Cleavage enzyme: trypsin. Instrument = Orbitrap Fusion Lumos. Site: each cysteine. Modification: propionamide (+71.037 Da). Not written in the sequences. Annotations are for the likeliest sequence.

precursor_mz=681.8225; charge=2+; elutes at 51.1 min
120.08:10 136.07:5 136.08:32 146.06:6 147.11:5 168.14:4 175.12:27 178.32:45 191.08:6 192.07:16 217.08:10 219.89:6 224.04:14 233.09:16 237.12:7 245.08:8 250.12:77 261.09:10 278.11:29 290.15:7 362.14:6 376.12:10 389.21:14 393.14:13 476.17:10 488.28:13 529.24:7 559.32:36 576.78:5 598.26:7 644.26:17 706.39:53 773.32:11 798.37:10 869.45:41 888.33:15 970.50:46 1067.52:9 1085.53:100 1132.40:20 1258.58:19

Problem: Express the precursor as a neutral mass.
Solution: 1361.630 Da, from (m/z − 1.00728) × 2.

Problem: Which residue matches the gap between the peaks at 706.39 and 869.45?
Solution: Here the gap is 163.06, a match for tyrosine (Y) with its residue mass of 163.06.

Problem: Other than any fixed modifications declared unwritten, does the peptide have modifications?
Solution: No, none.

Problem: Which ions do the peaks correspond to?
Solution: 175.12 y(1), 290.15 y(2), 389.21 y(3), 488.28 y(4), 559.32 y(5), 706.39 y(6), 869.45 y(7), 970.50 y(8), 1085.53 y(9), 278.11 b(2), 393.14 b(3), 1067.52 y(9)-H2O, 261.09 b(2)-NH3, 376.12 b(3)-NH3, 476.17 b(4)-H2O, 250.12 a(2), 217.08 internal-DT, 120.08 F immonium, 136.08 Y immonium

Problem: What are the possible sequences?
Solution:
#1 NYDTYFAVVDR [0.99]